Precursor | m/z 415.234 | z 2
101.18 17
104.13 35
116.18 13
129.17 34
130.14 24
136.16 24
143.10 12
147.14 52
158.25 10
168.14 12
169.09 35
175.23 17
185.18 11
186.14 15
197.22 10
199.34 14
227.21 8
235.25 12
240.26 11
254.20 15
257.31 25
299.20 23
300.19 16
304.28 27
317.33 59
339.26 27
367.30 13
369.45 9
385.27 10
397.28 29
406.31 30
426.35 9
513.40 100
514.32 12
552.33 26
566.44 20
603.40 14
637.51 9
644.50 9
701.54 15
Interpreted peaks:
147.14: y1 +K
317.33: y3 +GI
513.40: y5 +PV
257.31: y5^2
644.50: y6 +M
701.54: y7 +G
186.14: b2 +QG
129.17: y1-H2O
168.14: b2-H2O
169.09: b2-NH3
299.20: b3-H2O
397.28: b4-NH3
552.33: b6-H2O
101.18: a1
158.25: a2
406.31: parent-H2O^2
104.13: immonium M
514.32: y5+i
Proposed peptides: {"QGMPVGIK": "confident"}
Modified residues: none
Formula: C36H64N10O10S
Bond coverage: 5 of 7
Source protein: Large ribosomal subunit protein uL5 (rplE, Q9RXJ0)
Location: 81-88
Taxon: Deinococcus radiodurans
Order taken from the database: P4-V5, G6-I7

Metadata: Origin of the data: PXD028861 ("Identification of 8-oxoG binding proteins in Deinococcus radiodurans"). Taxon: Deinococcus radiodurans R1 = ATCC 13939 = DSM 20539. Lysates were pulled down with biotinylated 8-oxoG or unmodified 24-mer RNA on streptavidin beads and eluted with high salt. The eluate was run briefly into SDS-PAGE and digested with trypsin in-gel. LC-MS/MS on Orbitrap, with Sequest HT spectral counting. Sample conditions: strain: R1 (ATCC 13939); material: whole-cell lysate; genotype: wild type; treatment: 8-oxoG-modified RNA bait; medium: TGY; time: harvested at OD600 0.8; extract: RNA affinity pull-down eluate. The proteins were cleaved with trypsin. Peptide fragmentation: HCD. Fragments were measured at unit resolution, so match them within 0.5 m/z.